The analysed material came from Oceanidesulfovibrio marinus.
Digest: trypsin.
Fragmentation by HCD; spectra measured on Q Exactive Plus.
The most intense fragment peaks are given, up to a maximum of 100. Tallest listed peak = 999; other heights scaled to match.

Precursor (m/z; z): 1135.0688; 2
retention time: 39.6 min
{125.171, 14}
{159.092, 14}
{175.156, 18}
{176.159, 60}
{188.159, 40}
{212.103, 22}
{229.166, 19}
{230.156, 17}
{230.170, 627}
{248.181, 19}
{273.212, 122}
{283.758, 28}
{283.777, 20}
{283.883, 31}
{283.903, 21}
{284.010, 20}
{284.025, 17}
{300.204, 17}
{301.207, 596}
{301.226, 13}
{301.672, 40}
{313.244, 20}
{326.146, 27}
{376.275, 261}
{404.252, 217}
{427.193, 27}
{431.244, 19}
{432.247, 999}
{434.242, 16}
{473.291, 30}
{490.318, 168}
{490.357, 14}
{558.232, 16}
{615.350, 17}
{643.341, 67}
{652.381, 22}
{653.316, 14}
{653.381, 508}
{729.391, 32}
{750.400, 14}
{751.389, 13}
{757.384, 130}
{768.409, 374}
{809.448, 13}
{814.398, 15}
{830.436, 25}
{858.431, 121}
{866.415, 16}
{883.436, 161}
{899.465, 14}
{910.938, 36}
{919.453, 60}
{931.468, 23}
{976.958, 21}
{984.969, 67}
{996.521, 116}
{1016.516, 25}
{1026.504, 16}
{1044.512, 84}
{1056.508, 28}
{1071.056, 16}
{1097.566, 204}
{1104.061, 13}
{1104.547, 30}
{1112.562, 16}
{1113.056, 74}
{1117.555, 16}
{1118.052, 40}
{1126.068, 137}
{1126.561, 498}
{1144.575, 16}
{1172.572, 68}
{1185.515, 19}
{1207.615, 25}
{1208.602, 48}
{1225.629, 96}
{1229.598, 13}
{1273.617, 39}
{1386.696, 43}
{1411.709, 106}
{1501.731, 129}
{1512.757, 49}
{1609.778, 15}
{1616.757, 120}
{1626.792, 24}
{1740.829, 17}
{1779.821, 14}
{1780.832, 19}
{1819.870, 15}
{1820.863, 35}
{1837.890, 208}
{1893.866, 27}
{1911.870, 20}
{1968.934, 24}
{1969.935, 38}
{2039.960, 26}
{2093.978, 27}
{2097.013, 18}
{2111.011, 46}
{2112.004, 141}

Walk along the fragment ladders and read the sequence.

Precursor record: m/z 1135.0688 | charge 2+ | neutral mass 2268.123 Da.

y ladder (C-terminus first), start = water + proton (19.018):
y1 376.275: +357.257 = K(+229.16)
y2 490.318: +114.043 = N
y3 653.381: +163.063 = Y
y4 768.409: +115.028 = D
y5 883.436: +115.027 = D
y6 996.521: +113.085 = L/I
y7 1097.566: +101.045 = T
y8 1225.629: +128.063 = Q
y9 1411.709: +186.080 = W
y10 1512.757: +101.048 = T
y11 1626.792: +114.035 = N
y12 1740.829: +114.037 = N
y13 1837.890: +97.061 = P
y14 1968.934: +131.044 = M
Taking the last y ion from MH+ leaves 300.20 = A with the terminal +229.16

From a start of one proton (1.007), the b ions read from the N-terminal end:
b1 301.207: +300.200 = A with the terminal +229.16
b2 432.247: +131.040 = M
b4 643.341: +211.094 = maybe N + P; order not shown
b5 757.384: +114.043 = N
b6 858.431: +101.047 = T
b7 1044.512: +186.081 = W
b8 1172.572: +128.060 = Q
b9 1273.617: +101.045 = T
b10 1386.696: +113.079 = L/I
b11 1501.731: +115.035 = D
b12 1616.757: +115.026 = D
b13 1779.821: +163.064 = Y
b14 1893.866: +114.045 = N
Beyond the last b ion, up to the whole peptide (MH+, less water): 357.25 = K(+229.16)

Assigned peptide [+229.1629]-AMPNNTWQTLDDYNK[+229.1629], theoretical mass 2268.125 Da. Caveat: nothing in these steps tells L from I.

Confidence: almost certain
Peaks accounted for: {"immonium W": 159.09, "int(PN)": 212.10, "intact tag": 230.17, "a1": 273.21, "b1": 301.21, "int(PNN)": 326.15, "y1": 376.28, "a2": 404.25, "int(PNNT)": 427.19, "b2": 432.25, "y2-17": 473.29, "y2": 490.32, "a4": 615.35, "b4": 643.34, "y3": 653.38, "a5": 729.39, "y4-18": 750.40, "y4-17": 751.39, "b5": 757.38, "y4": 768.41, "a6": 830.44, "b6": 858.43, "y5-17": 866.42, "y5": 883.44, "y13-17^2": 910.94, "y13^2": 919.45, "y14^2": 984.97, "y6": 996.52, "a7": 1016.52, "b7-18": 1026.50, "b7": 1044.51, "y7": 1097.57, "parent-18^2": 1126.07, "parent-17^2": 1126.56, "a8": 1144.58, "b8": 1172.57, "y8-18": 1207.62, "y8-17": 1208.60, "y8": 1225.63, "b9": 1273.62, "b10": 1386.70, "y9": 1411.71, "b11": 1501.73, "y10": 1512.76, "y11-17": 1609.78, "b12": 1616.76, "y11": 1626.79, "y12": 1740.83, "b13": 1779.82, "b13 iso1": 1780.83, "y13-18": 1819.87, "y13-17": 1820.86, "y13": 1837.89, "b14": 1893.87, "y14": 1968.93, "y14 iso1": 1969.94}